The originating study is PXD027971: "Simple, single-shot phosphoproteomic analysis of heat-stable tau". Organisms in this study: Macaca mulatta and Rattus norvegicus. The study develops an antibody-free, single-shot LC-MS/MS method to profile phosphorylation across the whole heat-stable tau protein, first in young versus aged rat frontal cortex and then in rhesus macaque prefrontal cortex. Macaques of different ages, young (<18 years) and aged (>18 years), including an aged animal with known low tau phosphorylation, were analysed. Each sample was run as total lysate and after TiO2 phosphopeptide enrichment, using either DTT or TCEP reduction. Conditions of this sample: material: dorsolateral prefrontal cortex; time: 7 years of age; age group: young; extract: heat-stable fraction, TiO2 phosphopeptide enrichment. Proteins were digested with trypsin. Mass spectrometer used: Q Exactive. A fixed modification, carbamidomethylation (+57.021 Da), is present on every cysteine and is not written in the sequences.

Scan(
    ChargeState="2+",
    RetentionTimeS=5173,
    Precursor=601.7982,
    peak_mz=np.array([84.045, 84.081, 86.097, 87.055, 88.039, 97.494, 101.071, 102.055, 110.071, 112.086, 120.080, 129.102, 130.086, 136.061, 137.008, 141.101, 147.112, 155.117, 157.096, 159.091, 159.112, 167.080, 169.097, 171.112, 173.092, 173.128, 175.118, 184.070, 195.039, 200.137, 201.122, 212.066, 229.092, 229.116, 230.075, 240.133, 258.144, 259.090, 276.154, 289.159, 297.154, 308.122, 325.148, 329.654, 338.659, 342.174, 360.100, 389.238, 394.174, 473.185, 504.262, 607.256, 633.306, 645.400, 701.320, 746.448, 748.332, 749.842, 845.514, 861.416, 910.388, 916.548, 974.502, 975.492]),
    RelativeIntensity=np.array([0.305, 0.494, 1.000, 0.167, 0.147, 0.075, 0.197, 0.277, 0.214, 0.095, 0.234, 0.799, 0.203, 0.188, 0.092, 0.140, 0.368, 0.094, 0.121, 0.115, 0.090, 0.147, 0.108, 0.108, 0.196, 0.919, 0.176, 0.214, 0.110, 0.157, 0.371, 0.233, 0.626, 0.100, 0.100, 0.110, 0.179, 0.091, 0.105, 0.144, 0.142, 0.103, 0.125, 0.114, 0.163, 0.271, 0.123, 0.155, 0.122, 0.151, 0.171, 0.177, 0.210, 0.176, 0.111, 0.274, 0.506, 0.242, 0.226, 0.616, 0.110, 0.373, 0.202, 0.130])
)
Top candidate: NNLLN(deam)EDLEK
Confidence in the match: 99%
Modified residues: deamidation on N5 | Calculated mass: 1201.5826 Da | Precursor mass error: -0.7 ppm | Intensity explained: 51% | Protein match: Protein kinase C and casein kinase substrate in neurons protein 1 (PACSIN1, G7MRS0) | Species: Macaca mulatta | Observed mass: 1201.582 Da
Peak labels:
147.112,y1
276.154,y2
389.238,y3
504.262,y4
633.306,y5
748.332,y6
861.416,y7
974.502,y8
229.092,b2
342.174,b3
129.102,y1-18
130.086,y1-17
258.144,y2-18
212.066,b2-17
325.148,b3-17
87.055,a1
360.100,internal-N(deam)ED
473.185,internal-LN(deam)ED
84.045,immonium E-18
84.081,immonium K-17
86.097,immonium L/I
88.039,immonium D
102.055,immonium E